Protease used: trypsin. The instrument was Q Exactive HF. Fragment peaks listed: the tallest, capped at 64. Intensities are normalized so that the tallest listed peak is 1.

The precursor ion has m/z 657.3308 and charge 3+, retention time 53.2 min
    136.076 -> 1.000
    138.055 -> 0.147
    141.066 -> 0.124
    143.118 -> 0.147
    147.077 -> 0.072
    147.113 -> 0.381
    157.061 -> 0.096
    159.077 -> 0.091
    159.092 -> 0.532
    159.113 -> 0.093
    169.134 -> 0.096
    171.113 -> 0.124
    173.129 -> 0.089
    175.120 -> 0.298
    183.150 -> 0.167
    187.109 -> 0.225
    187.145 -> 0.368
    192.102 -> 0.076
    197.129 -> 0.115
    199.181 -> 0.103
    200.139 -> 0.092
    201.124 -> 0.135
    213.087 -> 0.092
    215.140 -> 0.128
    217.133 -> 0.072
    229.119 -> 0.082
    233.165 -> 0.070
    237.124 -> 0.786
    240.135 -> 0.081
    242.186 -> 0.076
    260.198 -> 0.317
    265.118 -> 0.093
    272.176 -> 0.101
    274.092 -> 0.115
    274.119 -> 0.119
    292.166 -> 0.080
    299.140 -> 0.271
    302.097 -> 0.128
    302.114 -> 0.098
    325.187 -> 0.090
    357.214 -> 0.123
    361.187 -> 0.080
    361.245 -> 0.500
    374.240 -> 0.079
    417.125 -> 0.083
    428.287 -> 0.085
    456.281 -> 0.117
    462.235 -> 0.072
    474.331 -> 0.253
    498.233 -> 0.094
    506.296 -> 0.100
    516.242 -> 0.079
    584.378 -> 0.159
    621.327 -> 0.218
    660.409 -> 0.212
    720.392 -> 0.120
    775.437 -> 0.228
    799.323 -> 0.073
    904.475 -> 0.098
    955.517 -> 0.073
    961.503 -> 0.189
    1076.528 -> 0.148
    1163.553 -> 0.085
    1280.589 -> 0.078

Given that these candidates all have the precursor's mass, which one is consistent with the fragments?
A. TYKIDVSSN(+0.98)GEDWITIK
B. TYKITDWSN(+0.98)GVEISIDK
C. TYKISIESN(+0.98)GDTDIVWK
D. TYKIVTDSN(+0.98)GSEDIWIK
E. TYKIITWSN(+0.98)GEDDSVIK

A.

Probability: 0.99
Matched peaks: 147.113 [y1] | 260.198 [y2] | 361.245 [y3] | 474.331 [y4] | 660.409 [y5] | 775.437 [y6] | 904.475 [y7] | 961.503 [y8] | 1076.528 [y9] | 1163.553 [y10] | 265.118 [b2] | 506.296 [b4] | 621.327 [b5] | 720.392 [b6] | 242.186 [y2-H2O] | 237.124 [a2] | 159.113 [VS-CO internal] | 187.109 [VS internal] | 187.145 [IT-CO internal] | 197.129 [IT-H2O internal] | 201.124 [ID-CO internal] | 215.140 [IT internal] | 229.119 [ID internal] | 274.119 [DW-CO internal] | 292.166 [YK internal] | 302.097 [N(+0.98)GE internal] | 302.114 [DW internal] | 357.214 [KID internal] | 417.125 [N(+0.98)GED internal] | 456.281 [KIDV internal] | 516.242 [DWIT internal] | 136.076 [Y immonium] | 159.092 [W immonium]